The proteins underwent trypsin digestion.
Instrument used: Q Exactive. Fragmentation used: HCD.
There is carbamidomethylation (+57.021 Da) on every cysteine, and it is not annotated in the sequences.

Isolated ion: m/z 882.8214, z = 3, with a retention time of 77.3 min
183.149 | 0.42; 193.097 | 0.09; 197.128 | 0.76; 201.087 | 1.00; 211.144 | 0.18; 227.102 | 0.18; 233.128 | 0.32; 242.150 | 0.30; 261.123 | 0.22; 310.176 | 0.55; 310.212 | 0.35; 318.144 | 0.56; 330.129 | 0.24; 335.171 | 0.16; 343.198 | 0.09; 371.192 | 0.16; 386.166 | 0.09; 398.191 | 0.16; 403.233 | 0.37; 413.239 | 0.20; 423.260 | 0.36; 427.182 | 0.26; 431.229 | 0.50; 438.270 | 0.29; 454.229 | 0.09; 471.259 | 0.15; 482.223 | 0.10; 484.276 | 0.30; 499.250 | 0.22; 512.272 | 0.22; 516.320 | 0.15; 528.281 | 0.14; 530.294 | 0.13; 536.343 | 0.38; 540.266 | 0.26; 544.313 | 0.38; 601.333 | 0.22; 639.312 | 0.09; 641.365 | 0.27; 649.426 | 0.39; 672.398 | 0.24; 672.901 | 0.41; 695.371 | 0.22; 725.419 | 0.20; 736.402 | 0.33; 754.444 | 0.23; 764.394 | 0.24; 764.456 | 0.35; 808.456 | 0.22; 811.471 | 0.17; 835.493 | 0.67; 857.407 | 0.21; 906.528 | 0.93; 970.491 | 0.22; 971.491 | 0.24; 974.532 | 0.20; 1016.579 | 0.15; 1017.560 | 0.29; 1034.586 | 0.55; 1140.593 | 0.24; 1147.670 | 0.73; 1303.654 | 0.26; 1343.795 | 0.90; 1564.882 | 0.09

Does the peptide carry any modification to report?
Nope.

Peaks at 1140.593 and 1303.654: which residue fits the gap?
Delta = 163.061; match: tyrosine (Y) (residue mass 163.063).

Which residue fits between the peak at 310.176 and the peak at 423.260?
The distance between the peaks is 113.084, which fits the residue mass of leucine or isoleucine (L/I), 113.084.

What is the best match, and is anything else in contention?
AEEPLPYGLLGYPVLQAADILLYK, 0.99

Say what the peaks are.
{"183.149": "int PL-CO", "197.128": "int PV", "201.087": "b2", "211.144": "int PL", "227.102": "int EP", "233.128": "int PY-CO", "242.150": "int LQ", "261.123": "int PY", "310.176": "y2", "310.212": "int PVL", "318.144": "int PYG", "330.129": "b3", "371.192": "int AADI", "386.166": "int QAAD", "413.239": "int ADIL", "423.260": "y3", "427.182": "b4", "431.229": "int LPYG", "438.270": "int PVLQ", "471.259": "int PLPY", "512.272": "a5", "528.281": "int PLPYG", "536.343": "y4", "540.266": "b5", "544.313": "int PYGLL", "601.333": "int PYGLLG", "641.365": "int PLPYGL", "649.426": "y5", "672.398": "y12(2+)", "764.456": "y6", "835.493": "y7", "857.407": "b8", "906.528": "y8", "970.491": "b9", "971.491": "b9 M+1", "1016.579": "y9-H2O", "1017.560": "y9-NH3", "1034.586": "y9", "1140.593": "b11", "1147.670": "y10", "1303.654": "b12", "1343.795": "y12"}

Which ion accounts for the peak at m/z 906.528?
The signal at m/z 906.528 corresponds to y8, namely the last 8 residues (AADILLYK), charge 1+.

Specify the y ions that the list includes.
y2, y3, y4, y5, y6, y7, y8, y9, y10 and y12.

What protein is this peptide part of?
Tryptophan--tRNA ligase (trpS, B5Y8P4, Coprothermobacter proteolyticus), residues 118 to 141.